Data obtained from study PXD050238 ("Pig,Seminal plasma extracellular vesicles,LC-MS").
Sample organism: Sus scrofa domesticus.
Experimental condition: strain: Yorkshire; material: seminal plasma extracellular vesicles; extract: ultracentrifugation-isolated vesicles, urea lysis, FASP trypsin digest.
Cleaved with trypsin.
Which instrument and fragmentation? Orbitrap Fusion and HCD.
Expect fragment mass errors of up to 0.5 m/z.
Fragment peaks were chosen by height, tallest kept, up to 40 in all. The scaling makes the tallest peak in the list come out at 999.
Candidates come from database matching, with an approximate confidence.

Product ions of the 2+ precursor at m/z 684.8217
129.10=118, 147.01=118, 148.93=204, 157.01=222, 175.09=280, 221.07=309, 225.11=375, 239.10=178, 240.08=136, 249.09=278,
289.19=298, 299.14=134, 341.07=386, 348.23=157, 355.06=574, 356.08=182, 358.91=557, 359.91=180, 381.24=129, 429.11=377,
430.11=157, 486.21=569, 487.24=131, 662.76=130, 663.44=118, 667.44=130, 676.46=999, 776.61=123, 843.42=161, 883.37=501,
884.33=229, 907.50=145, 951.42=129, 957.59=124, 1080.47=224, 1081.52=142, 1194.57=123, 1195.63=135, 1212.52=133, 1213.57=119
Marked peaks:
| m/z | ion |
|---|---|
| 175.09 | y1 |
| 289.19 | y2 |
| 883.37 | y7 |
| 1212.52 | y10 |
| 486.21 | b4 |
| 951.42 | b8 |
| 1080.47 | b9 |
| 1194.57 | b10 |
| 157.01 | y1-H2O |
| 129.10 | a1 |
| 487.24 | b4 13C |
| 884.33 | y7 13C |
| 1081.52 | b9 13C |
| 1213.57 | y10 13C |
Candidate sequences: {"RITN[+0.9840]TFC[+57.0215]GENR": "98%"}
PTMs: deamidation on N4 and carbamidomethylation on C7; Molecular formula: C55H89N19O20S; Bonds covered: 5 of 10; Measured neutral mass: 1367.629 Da; Order taken from the database: I2-N4, T5-G8